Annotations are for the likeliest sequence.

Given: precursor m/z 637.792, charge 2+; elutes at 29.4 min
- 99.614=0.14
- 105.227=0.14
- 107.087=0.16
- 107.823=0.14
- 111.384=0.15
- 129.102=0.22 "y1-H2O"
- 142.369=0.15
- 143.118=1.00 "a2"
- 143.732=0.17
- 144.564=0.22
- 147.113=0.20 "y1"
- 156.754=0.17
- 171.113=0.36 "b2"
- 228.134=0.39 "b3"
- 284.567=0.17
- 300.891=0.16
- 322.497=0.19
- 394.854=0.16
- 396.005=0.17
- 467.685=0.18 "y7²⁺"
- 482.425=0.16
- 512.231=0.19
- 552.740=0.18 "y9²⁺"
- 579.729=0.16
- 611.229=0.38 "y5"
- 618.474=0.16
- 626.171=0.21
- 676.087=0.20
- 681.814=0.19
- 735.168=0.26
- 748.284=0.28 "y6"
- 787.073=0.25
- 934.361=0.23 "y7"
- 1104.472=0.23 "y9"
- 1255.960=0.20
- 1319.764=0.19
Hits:
  AVGIWHC[Carbamidomethyl]GSC[Carbamidomethyl]K (99%)
Mods: carbamidomethylation on C7 and carbamidomethylation on C10; Molecular formula: C54H83N17O15S2; Explained intensity: 45%; From protein: Zgc:171772 (A0A8C4IFM3); Protein positions: 51-61; Organism: Dicentrarchus labrax; Neutral mass: 1273.569 Da

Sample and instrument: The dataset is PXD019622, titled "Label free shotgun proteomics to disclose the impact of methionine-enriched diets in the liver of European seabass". The sample comes from Dicentrarchus labrax. Sample conditions: material: liver; time: 85 days of feeding. Protease: trypsin. The measurements were made on Q Exactive.